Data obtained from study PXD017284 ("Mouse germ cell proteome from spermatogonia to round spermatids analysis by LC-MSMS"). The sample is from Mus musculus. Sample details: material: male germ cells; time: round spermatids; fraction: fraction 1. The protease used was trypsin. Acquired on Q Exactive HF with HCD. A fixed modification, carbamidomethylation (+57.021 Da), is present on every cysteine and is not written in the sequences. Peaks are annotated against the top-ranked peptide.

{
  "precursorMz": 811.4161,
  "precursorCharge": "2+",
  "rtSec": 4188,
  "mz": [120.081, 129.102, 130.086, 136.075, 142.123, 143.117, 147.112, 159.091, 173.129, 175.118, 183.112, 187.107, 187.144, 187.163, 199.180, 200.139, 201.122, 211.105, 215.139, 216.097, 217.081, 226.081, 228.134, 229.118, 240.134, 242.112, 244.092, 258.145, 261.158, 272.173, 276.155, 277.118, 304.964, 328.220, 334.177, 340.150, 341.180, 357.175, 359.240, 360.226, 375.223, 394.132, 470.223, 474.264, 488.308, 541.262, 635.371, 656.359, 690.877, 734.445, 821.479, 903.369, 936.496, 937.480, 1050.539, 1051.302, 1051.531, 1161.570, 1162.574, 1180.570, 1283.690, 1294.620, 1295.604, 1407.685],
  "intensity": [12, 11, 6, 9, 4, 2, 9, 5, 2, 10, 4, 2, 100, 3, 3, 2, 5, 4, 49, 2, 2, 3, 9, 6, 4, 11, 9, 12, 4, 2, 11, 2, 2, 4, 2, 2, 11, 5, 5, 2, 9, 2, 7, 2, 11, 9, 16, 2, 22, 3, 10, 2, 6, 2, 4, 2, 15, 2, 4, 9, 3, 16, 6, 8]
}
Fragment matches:
mz,ion
120.081,imm F
129.102,y1-H2O
130.086,y1-NH3
147.112,y1
187.107,internal SV
187.144,a2
200.139,internal LN-CO
201.122,internal VE-CO
211.105,internal VE-H2O
215.139,b2
216.097,internal NE-CO
226.081,internal NE-H2O
228.134,internal LN
229.118,internal VE
244.092,internal NE
258.145,y2-H2O
261.158,internal FL
276.155,y2
328.220,b3
334.177,internal SVF
357.175,internal LNE
360.226,internal VFL
375.223,y3
488.308,y4
635.371,y5
734.445,y6
821.479,y7
936.496,y8
1051.531,y9
1162.574,y10-H2O
1180.570,y10
1294.620,y11
1407.685,y12
Top hit: TILNEN(deam)DSVFLVEK 0.95
Mods: deamidation on N6
Molecular formula: C72H116N16O26
Explained intensity: 72%
Bonds covered: 12 of 13
From protein: Protein zwilch homolog (Zwilch, Q8R060)
Protein positions: 53-66
Organism: Mus musculus
Precursor neutral mass: 1620.818 Da